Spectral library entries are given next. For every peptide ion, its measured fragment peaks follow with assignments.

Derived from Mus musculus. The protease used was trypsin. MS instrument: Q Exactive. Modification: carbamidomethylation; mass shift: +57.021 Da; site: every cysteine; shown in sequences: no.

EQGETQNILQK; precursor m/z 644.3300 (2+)
[92.873,53%], [102.054,37%] (a1), [129.066,100%], [147.113,36%] (y1),
[163.695,22%], [187.072,34%] (int(GE)), [240.098,90%] (b2-H2O), [275.172,31%] (y2),
[297.119,39%] (b3-H2O), [388.256,39%] (y3), [410.584,22%], [457.247,26%],
[557.588,26%], [615.382,34%] (y5), [743.433,32%], [844.493,87%] (y7),
[1030.555,53%] (y9)
Est. probability: 99%

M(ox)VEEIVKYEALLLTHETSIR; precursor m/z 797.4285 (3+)
[173.128,6%], [175.118,10%] (y1), [181.032,4%], [183.114,7%] (b2-CH4SO),
[186.606,4%], [219.117,64%] (a2), [228.170,6%] (int(VK)), [243.133,5%] (int(EI)),
[247.112,32%] (b2), [247.995,5%], [259.094,11%] (int(EE)), [312.159,11%],
[312.951,7%], [348.705,6%], [364.148,8%], [368.149,6%],
[371.699,27%] (y6++), [376.151,14%] (b3), [399.034,7%], [422.222,24%] (y7++),
[441.200,13%] (b4-CH4SO), [476.279,33%] (y4), [505.201,33%] (b4), [605.327,61%] (y5),
[742.375,72%] (y6), [743.395,30%], [770.758,14%], [776.104,12%],
[776.432,34%], [837.460,27%] (y14++), [843.428,100%] (y7), [844.452,39%],
[887.508,27%], [956.530,87%] (y8), [957.510,35%], [1008.568,14%],
[1069.608,61%] (y9), [1073.064,30%], [1182.675,34%] (y10), [1253.705,11%] (y11),
[1255.686,9%], [1382.775,12%] (y12), [1383.751,31%], [1545.858,13%] (y13),
[1829.150,10%]
Est. probability: 99%